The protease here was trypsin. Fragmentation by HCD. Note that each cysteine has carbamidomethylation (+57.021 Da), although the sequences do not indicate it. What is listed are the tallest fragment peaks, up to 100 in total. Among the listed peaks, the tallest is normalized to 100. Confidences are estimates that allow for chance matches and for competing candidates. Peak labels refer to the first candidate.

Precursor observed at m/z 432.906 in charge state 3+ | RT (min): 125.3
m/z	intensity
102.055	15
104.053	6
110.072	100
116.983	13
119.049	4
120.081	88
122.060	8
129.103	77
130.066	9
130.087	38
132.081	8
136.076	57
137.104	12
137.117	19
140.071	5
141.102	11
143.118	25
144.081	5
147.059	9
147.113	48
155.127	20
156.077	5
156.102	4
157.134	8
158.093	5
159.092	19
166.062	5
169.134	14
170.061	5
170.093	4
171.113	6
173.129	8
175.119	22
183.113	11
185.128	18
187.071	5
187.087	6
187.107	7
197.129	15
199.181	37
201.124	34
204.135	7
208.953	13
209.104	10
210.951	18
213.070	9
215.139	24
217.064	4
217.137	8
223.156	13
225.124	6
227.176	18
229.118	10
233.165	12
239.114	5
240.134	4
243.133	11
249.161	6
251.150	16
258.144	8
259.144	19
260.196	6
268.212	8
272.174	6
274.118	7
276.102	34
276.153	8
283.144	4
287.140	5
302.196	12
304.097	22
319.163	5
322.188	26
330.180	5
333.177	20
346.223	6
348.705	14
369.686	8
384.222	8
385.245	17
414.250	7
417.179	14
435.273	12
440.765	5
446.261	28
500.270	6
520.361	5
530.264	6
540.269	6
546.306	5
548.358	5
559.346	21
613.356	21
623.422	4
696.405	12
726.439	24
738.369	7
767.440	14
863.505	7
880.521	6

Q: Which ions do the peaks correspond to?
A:
147.113 → y1 +K
276.153 → y2 +E
333.177 → y3 +G
446.261 → y4 +L
559.346 → y5 +L
696.405 → y6 +H
348.705 → y6 2+
767.440 → y7 +A
384.222 → y7 2+
880.521 → y8 +L
440.765 → y8 2+
304.097 → b2 +[Carbamyl]-ME
417.179 → b3 +L
530.264 → b4 +L
738.369 → b6 +AH
369.686 → b6 2+
129.103 → y1-H2O
130.087 → y1-NH3
258.144 → y2-H2O
130.066 → y2-NH3 2+
863.505 → y8-NH3
147.059 → a1
276.102 → a2
322.188 → internal LAH
435.273 → internal LLAH
102.055 → E immonium
104.053 → M immonium
110.072 → H immonium

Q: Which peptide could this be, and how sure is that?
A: [Carbamyl]-MELLAHLLGEK
How sure: firm

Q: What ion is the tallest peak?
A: m/z 110.072, ion H immonium, the immonium ion of histidine.